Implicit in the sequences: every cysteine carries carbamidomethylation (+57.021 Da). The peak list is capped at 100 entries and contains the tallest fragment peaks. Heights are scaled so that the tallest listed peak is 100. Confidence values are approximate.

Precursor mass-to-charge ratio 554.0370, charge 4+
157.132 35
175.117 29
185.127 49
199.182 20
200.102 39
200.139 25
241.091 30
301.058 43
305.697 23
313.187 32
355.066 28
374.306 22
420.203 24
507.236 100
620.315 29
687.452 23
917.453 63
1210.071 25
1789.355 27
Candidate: LAQVGLGGMGHKFPAELSGGMR
Chance of being right: 90%
PTMs: none | Calculated monoisotopic mass: 2212.1245 Da | Precursor mass error: -2.5 ppm | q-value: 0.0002 | Precursor neutral mass: 2212.119 Da
Explained peaks: 157.132 [a2], 175.117 [y1], 185.127 [b2], 200.102 [AQ internal], 313.187 [b3], 420.203 [y4], 507.236 [y5], 620.315 [y6], 917.453 [y9]

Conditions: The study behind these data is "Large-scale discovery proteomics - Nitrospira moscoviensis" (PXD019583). The origin of the sample is Nitrospira moscoviensis. Soluble proteins: bead/sonication lysis, TCA precipitation, urea, DTT/IAM, trypsin, high pH RP fractionation (8 fractions). Membranes: French press, ultracentrifugation, DDM solubilisation, LysC/trypsin/chymotrypsin digests, Oasis HLB. Nano-LC DDA on Q Exactive Plus, duplicate injections. Recorded for this sample: run type: fraction series; strain: M-1; genome: NZ_CP011801.1; material: cells; medium: NOB mineral salts medium with nitrite; setting: membrane bioreactor, steady state; extract: soluble protein fraction, high pH reversed-phase fractionated; fraction: high pH fraction 7. Protease used: trypsin.